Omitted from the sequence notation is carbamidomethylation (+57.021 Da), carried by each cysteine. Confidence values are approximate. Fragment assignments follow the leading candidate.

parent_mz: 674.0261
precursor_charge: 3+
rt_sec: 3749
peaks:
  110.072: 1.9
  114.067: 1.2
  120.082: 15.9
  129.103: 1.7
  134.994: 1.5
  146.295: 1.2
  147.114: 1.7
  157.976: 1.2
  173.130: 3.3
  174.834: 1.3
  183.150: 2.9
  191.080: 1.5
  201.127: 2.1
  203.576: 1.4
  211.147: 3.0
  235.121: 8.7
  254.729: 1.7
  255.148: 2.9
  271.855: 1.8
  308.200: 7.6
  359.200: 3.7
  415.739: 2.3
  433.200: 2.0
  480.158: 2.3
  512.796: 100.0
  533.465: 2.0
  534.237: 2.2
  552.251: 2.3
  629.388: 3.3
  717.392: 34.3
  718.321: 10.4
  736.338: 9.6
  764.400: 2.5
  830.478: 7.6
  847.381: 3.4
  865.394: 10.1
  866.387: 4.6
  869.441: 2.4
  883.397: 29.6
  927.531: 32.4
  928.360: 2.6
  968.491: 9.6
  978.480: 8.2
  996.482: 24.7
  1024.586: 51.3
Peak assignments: {"110.072": "Imm-H", "120.082": "Imm-F", "183.150": "int. LP-CO", "211.147": "int. LP", "235.121": "b(2)", "308.200": "int. LPP", "359.200": "y(7)^2", "415.739": "y(8)^2", "433.200": "b(8)-H2O^2", "512.796": "y(10)^2", "534.237": "b(5)-H2O", "552.251": "b(5)", "717.392": "y(7)", "718.321": "b(7)-H2O", "736.338": "b(7)", "830.478": "y(8)", "865.394": "b(8)-H2O", "883.397": "b(8)", "927.531": "y(9)", "968.491": "a(9)", "978.480": "b(9)-H2O", "996.482": "b(9)", "1024.586": "y(10)"}
Potential peptides:
1. HPETSPSFLPPLPSLGTSR, 0.90
Modifications: none
Precursor error: +6.9 ppm
Matched intensity: 89%
Bonds covered: 8 of 18
From protein: Protein KRBA1 (KRBA1, A5PL33)
Residues: 225-243
Observed mass: 2019.056 Da

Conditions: The analysed material came from Homo sapiens. The digestion used trypsin. Fragment ions were generated by HCD.